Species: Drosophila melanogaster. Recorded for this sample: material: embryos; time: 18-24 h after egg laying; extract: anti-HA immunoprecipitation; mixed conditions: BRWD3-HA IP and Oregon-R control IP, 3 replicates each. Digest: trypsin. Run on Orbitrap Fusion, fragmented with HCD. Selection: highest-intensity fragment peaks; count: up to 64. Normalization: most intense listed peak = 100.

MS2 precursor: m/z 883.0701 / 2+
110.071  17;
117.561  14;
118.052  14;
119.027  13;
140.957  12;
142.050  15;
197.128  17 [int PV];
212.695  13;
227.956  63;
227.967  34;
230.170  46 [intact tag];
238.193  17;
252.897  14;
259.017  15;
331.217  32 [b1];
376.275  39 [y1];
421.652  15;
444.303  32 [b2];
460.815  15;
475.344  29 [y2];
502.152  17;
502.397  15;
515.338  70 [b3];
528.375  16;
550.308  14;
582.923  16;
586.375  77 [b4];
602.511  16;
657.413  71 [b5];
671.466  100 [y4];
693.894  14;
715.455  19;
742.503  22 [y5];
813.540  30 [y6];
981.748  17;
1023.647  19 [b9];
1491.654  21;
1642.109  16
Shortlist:
* [+229.1629]-TLAAAPVVAAPVVK[+229.1629] (99%)
Chemical formula: C77[13C]8H147N17[15N]2O20 | Share of listed intensity explained: 56% | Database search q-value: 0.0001 | Taxon: Drosophila melanogaster | Observed mass: 1764.126 Da